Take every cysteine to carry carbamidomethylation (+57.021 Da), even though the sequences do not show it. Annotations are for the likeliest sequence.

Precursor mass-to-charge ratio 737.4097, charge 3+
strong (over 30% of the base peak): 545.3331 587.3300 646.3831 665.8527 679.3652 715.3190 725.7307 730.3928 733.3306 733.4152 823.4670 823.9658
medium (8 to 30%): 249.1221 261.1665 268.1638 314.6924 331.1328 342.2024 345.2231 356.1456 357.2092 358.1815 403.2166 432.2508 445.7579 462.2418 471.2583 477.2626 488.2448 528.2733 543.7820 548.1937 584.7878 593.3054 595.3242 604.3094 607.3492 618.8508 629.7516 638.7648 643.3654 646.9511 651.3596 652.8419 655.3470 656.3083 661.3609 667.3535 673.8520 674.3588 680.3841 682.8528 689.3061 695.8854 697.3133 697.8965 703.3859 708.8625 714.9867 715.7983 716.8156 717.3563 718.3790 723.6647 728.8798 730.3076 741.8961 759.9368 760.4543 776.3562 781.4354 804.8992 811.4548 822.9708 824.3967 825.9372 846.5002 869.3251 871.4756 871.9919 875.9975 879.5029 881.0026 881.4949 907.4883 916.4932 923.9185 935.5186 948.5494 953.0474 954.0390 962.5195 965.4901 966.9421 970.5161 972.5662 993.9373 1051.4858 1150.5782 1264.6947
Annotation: [(733.4152, "y7"), (646.3831, "y6"), (545.3331, "y5"), (730.3928, "b13-H2O 2+"), (674.3588, "b12-NH3 2+"), (432.2508, "y4"), (682.8528, "b12 2+"), (357.2092, "internal DKL"), (673.8520, "b12-H2O 2+"), (314.6924, "y6-H2O 2+"), (879.5029, "y16 2+"), (1150.5782, "b10"), (822.9708, "y15 2+"), (846.5002, "y8"), (403.2166, "internal TLST"), (462.2418, "b8 2+"), (953.0474, "y17 2+")]
ID: GTFFINDKLNITLSTLGSIR (confidence 0.99)
Elemental formula: C100H164N26O30
Theoretical neutral mass: 2209.2107 Da
Error: -1.5 ppm
Backbone bonds with an ion: 10 of 19
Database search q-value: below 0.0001

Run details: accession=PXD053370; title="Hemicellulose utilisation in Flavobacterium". Organism(s): Flavobacterium sp. F52. Conditions of this sample: strain: DSM2064 (UW101); material: whole cells; medium: minimal A medium with xyloglucan. For digestion, trypsin was used. Run on Orbitrap Fusion.